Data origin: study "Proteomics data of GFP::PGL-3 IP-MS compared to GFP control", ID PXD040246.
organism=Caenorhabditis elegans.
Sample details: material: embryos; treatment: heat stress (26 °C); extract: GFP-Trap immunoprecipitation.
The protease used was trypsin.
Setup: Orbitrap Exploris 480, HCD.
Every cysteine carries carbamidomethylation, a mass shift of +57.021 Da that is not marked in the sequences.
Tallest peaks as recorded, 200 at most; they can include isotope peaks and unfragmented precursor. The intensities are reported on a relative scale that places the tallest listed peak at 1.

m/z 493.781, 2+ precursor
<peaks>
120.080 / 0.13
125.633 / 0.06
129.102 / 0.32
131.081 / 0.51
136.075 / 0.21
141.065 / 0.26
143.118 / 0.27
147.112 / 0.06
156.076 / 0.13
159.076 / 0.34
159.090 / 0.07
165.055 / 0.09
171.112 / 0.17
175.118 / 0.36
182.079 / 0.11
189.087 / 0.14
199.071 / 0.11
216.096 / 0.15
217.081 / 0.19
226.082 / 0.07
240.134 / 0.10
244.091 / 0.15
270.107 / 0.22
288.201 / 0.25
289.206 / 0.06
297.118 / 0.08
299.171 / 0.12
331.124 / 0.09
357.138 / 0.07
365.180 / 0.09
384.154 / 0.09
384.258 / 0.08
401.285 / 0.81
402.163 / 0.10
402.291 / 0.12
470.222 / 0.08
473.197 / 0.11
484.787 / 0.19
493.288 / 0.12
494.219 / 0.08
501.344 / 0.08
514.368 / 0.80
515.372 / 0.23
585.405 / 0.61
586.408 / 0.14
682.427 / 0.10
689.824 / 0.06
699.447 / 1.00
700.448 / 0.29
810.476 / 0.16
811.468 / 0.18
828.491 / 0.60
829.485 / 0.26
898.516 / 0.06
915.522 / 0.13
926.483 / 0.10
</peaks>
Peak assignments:
y1: 175.118
y2: 288.201
y3: 401.285
y4: 514.368
y5: 585.405
y6: 699.447
y7: 828.491
y8: 915.522
b2: 159.076
b4: 402.163
b5: 473.197
y3-NH3: 384.258
y6-NH3: 682.427
y7-H2O: 810.476
y7-NH3: 811.468
b2-H2O: 141.065
b3-H2O: 270.107
a2: 131.081
int. SE-CO: 189.087
int. SE-H2O: 199.071
int. EN-CO: 216.096
int. SE: 217.081
int. EN-H2O: 226.082
int. EN: 244.091
int. NAI: 299.171
int. SEN: 331.124
y2+i: 289.206
y3+i: 402.291
y4+i: 515.372
y5+i: 586.408
y6+i: 700.448
Sequence: ASENAIIIR
ID confidence: high
Molecular formula: C42H75N13O14
Monoisotopic mass: 985.5556 Da
Matched intensity: 74%
Backbone bonds with an ion: 8 of 8
Source protein: PolyA-specific ribonuclease subunit panl-2 (panl-2, P53015)
Position in protein: 150-158
Species: Caenorhabditis elegans
Observed mass: 985.547 Da
Order taken from the database: none